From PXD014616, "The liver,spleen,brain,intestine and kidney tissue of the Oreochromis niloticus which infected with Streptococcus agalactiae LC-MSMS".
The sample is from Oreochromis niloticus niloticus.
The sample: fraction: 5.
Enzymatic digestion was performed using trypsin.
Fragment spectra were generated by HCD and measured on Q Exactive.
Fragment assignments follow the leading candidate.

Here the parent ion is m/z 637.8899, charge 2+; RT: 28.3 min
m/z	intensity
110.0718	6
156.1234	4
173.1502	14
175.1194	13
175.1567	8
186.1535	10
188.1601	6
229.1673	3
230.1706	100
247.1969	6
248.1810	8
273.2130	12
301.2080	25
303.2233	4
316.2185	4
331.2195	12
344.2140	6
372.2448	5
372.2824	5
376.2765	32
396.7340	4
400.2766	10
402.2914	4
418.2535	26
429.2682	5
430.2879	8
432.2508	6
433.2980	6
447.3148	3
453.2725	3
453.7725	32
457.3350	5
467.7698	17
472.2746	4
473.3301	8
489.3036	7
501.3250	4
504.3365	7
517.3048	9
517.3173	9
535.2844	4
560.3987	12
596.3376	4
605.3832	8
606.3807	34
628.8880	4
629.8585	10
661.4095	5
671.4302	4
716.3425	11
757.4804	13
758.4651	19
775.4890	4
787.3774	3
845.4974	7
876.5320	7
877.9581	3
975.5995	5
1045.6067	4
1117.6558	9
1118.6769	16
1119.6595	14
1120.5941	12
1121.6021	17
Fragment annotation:
mz,ion
376.2765,y1 +K[+229.1629]
661.4095,y4 +PST
758.4651,y5 +P
845.4974,y6 +S
331.2195,b1 +[+229.1629]-T
430.2879,b2 +V
517.3173,b3 +S
303.2233,a1
402.2914,a2
628.8880,p-H2O 2+
230.1706,cleaved tag
Suggested sequence: [+229.1629]-TVSPPSTK[+229.1629], probability 98%
Elemental formula: C51[13C]8H101N11[15N]2O17
Calculated mass: 1273.7647 Da
Intensity explained: 30%
Species: Oreochromis niloticus